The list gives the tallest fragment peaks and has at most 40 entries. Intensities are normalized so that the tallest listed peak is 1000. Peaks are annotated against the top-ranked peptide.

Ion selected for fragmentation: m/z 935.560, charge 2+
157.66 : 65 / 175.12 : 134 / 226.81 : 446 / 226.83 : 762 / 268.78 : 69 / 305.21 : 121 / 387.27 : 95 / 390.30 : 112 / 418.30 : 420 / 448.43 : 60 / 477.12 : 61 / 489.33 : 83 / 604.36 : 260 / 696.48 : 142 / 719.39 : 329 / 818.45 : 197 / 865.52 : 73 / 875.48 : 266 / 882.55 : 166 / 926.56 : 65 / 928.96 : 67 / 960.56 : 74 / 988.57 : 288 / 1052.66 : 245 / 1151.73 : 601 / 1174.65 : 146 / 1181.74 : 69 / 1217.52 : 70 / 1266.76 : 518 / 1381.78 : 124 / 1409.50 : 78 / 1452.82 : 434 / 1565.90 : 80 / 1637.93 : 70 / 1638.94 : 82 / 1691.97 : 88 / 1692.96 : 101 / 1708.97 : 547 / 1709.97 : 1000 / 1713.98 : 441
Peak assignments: 175.12: y1 +R, 387.27: y3 +VI, 696.48: y6 +PLV, 882.55: y7 +W, 1052.66: y9 +GI, 1151.73: y10 +V, 1266.76: y11 +D, 1381.78: y12 +D, 1452.82: y13 +A, 418.30: b1 +[TMTpro]-L, 489.33: b2 +A, 604.36: b3 +D, 719.39: b4 +D, 818.45: b5 +V, 875.48: b6 +G, 988.57: b7 +I, 1174.65: b8 +W, 865.52: y7-NH3, 390.30: a1, 960.56: a7, 926.56: prec-H2O++, 305.21: whole tag
Interpretation: [TMTpro]-LADDVGIWPLVVIR
Reliability: 99%
Calculated mass: 1869.1049 Da | Share of listed intensity explained: 54% | Backbone bonds with an ion: 10 of 13 | Observed mass: 1869.105 Da

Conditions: The protease here was trypsin. The mass spectrometer used for acquisition was Orbitrap Fusion Lumos.